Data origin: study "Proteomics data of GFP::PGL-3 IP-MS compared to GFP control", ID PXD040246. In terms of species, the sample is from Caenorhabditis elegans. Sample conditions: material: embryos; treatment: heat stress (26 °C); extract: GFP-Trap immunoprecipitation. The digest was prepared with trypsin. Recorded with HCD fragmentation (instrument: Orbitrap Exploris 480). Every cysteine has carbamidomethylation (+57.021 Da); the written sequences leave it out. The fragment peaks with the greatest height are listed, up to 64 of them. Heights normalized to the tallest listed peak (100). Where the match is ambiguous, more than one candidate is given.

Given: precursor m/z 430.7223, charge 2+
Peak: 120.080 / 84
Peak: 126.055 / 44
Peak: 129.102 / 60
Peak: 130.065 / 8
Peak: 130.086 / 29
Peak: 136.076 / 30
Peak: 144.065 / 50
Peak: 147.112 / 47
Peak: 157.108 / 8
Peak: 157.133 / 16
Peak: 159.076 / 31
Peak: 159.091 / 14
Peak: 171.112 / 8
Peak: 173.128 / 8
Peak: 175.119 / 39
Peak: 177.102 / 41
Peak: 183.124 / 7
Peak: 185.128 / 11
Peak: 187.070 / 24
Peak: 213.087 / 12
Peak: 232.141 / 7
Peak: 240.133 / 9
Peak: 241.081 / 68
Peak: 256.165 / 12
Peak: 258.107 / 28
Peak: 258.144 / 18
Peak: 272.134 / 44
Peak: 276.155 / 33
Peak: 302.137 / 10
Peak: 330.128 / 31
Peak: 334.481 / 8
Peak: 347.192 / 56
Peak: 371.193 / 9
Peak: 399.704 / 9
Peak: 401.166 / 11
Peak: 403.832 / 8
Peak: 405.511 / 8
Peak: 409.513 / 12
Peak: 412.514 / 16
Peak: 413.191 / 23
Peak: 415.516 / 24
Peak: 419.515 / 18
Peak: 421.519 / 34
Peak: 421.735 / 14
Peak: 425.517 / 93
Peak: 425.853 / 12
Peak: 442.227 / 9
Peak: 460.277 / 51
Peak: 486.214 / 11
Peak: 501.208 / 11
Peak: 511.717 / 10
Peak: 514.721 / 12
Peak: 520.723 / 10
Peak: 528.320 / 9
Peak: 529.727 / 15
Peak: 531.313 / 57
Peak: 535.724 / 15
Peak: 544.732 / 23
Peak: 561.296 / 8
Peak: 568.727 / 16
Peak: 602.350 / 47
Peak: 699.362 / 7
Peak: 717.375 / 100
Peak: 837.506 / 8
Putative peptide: [Acetyl]-TDAAIAEK [0.99]
PTMs: acetylation on the N-terminus
Chemical formula: C36H61N9O15
Monoisotopic mass: 859.4287 Da
Error: +1.5 ppm
Bonds covered: 7 of 7
Interpreted peaks:
  129.102 y1-18
  130.086 y1-17
  144.065 b1
  147.112 y1
  241.081 b2-18
  256.165 internal AAI
  258.107 internal DAA
  258.144 y2-18
  276.155 y2
  302.137 a3
  330.128 b3
  347.192 y3
  371.193 internal DAAI
  401.166 b4
  460.277 y4
  531.313 y5
  602.350 y6
  699.362 y7-18
  717.375 y7